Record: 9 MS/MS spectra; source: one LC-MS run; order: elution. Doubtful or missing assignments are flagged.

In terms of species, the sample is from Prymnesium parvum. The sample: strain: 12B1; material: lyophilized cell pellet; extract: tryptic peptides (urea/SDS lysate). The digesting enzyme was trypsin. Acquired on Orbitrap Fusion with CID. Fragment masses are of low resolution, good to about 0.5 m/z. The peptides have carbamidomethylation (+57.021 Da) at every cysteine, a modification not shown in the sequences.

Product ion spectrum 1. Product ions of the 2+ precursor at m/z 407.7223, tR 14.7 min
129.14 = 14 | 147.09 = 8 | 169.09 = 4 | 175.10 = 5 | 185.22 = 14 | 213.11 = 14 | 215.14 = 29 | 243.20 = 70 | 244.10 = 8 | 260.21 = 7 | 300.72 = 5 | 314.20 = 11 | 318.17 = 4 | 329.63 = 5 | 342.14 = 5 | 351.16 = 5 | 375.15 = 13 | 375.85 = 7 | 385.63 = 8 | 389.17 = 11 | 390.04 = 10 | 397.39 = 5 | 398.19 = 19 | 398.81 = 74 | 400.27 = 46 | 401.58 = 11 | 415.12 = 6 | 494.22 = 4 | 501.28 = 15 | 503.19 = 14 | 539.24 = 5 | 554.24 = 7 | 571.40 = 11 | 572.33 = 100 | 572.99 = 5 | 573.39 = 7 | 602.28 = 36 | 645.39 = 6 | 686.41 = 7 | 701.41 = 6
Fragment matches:
y_1: 175.10
a_2 or y_2-NH3: 215.14
b_2: 243.20
b_3: 314.20
y_7^2: 351.16
precursor-H2O^2: 398.81
y_4: 400.27
b_4: 415.12
b_5-H2O: 494.22
y_5: 501.28
y_6-H2O: 554.24
y_6: 572.33
y_7: 701.41
Sequence: IEATPAGR
Estimated confidence: fairly confident, 85%
Modified residues: none
Molecular formula: C34H59N11O12
Calculated mass: 813.4345 Da
Matched intensity: 59%
Protein's organism: Prymnesium parvum

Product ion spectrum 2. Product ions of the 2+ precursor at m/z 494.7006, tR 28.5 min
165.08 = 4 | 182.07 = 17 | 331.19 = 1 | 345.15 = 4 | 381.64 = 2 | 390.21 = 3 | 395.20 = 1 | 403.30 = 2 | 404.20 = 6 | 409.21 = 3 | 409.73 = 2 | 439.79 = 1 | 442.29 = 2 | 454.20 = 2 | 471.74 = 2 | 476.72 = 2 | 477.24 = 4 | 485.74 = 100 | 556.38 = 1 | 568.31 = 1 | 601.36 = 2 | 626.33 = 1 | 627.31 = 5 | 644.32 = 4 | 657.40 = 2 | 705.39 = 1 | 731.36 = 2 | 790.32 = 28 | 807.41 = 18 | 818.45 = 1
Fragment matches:
y_1-NH3: 165.08
y_1: 182.07
y_2: 345.15
b_6^2: 404.20
y_3-H2O: 442.29
precursor-H2O^2: 485.74
b_5-NH3: 627.31
b_5: 644.32
b_6-NH3: 790.32
b_6: 807.41
Sequence: QERDDYY
Estimated confidence: leaning, 70%

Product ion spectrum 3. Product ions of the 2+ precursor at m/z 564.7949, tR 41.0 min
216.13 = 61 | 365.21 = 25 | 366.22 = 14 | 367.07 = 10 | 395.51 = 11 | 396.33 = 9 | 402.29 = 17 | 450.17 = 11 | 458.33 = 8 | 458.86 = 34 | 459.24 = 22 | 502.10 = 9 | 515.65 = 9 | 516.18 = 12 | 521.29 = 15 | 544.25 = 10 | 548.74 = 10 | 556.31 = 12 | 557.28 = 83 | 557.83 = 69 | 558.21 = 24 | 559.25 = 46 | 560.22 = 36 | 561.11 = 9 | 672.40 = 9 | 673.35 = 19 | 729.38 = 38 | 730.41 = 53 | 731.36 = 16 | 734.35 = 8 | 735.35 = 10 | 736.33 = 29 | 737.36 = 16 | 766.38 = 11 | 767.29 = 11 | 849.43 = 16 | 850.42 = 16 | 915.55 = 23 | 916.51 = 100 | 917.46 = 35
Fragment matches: nothing assigned
Sequence: unknown

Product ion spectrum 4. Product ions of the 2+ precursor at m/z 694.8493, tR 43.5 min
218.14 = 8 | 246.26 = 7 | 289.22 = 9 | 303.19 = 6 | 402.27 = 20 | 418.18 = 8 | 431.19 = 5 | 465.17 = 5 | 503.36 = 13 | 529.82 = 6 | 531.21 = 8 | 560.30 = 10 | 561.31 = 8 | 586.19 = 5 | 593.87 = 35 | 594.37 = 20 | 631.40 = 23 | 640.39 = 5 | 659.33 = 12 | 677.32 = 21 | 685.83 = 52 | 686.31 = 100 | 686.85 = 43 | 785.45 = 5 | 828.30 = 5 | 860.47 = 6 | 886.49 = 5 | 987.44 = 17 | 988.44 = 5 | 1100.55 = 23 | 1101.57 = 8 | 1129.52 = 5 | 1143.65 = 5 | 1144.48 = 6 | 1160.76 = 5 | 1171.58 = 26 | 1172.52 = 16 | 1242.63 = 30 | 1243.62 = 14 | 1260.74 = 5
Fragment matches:
y_2: 218.14
y_3: 289.22
y_4: 402.27
y_5: 531.21
y_10^2: 593.87
y_6: 659.33
precursor-H2O^2: 686.31
b_8: 987.44
b_8 13C: 988.44
b_9: 1100.55
b_9 13C: 1101.57
a_10: 1143.65
b_10: 1171.58
b_10 13C: 1172.52
b_11: 1242.63
b_11 13C: 1243.62
Sequence: SDEELRQELAAK
Estimated confidence: fairly confident, 95%
Modified residues: none
Molecular formula: C57H97N17O23
Calculated mass: 1387.6943 Da
Matched intensity: 55%
Protein's organism: Prymnesium parvum

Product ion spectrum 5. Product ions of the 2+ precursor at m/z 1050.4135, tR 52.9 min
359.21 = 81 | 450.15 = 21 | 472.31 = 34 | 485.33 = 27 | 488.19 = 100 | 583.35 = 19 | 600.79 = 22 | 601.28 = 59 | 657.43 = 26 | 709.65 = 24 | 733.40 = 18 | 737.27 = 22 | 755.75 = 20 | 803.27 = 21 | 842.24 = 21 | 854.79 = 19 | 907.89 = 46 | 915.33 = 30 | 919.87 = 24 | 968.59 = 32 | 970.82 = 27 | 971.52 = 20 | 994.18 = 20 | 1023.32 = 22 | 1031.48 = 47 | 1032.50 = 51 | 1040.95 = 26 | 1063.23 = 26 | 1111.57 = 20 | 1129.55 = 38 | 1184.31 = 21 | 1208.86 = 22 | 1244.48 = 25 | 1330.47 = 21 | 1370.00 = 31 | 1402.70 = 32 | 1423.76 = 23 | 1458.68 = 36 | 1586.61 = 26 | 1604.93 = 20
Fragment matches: nothing assigned
Sequence: unidentified

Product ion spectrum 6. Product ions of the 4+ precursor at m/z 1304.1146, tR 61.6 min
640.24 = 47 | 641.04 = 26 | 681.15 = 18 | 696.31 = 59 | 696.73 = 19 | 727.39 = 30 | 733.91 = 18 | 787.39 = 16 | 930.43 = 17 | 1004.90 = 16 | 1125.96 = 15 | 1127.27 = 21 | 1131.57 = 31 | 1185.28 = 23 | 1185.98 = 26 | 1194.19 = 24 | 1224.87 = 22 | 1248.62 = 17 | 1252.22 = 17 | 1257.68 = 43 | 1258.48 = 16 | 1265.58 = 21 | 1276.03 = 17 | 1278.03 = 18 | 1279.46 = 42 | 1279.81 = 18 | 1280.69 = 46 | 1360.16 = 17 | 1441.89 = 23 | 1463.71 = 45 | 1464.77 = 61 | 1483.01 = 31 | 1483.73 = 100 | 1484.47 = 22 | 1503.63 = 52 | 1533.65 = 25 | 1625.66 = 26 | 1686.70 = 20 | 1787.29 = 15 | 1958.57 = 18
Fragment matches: nothing assigned
Sequence: unidentified

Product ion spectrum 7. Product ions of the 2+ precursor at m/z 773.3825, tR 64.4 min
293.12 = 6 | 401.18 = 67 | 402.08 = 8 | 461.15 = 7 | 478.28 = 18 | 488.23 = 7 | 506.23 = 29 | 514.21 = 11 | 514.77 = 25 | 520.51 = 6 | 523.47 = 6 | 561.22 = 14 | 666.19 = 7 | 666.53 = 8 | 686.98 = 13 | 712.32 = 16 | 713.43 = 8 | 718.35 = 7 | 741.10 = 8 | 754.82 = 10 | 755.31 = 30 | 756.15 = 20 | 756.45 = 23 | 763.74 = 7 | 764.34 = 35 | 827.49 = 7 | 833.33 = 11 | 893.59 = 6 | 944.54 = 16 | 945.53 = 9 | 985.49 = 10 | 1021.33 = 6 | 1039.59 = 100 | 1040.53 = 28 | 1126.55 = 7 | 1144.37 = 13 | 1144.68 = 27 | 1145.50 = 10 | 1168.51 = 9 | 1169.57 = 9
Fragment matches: nothing assigned
Sequence: none found

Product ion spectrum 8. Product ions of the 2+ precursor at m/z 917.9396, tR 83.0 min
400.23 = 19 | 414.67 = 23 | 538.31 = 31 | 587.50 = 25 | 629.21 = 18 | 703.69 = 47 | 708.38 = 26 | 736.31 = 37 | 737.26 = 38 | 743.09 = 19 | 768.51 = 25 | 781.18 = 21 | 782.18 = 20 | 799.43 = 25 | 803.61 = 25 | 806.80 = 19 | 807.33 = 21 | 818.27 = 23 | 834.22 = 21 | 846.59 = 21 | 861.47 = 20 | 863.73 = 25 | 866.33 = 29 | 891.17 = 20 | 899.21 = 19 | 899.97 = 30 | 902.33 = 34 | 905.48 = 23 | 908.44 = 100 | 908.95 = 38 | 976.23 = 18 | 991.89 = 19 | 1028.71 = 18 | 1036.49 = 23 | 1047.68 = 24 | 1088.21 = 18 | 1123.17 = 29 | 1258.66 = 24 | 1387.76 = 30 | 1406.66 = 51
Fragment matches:
y_4: 538.31
y_14^2: 703.69
b_8: 799.43
y_8-H2O: 846.59
y_17^2: 861.47
precursor-H2O^2: 908.44
y_10: 1036.49
y_14: 1406.66
Sequence: ILDSPSGEDGAAALAEYR
Estimated confidence: tentative, 55%

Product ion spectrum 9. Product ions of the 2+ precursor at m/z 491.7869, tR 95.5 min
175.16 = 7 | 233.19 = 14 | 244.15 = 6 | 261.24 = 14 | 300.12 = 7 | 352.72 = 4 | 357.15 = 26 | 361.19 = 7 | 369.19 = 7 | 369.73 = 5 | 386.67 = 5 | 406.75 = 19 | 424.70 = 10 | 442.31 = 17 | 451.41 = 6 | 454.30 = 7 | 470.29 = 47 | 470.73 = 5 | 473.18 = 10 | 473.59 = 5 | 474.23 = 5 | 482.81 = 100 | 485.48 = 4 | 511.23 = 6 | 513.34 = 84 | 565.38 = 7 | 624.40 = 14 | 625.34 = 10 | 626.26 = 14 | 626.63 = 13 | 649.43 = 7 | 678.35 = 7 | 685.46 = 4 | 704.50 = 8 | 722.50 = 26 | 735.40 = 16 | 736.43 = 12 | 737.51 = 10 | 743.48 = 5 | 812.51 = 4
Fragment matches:
y_1: 175.16
a_2: 233.19
b_2: 261.24
y_3: 361.19
precursor-H2O^2: 482.81
y_6: 722.50
Sequence: LFTFLVSR
Estimated confidence: tentative, 60%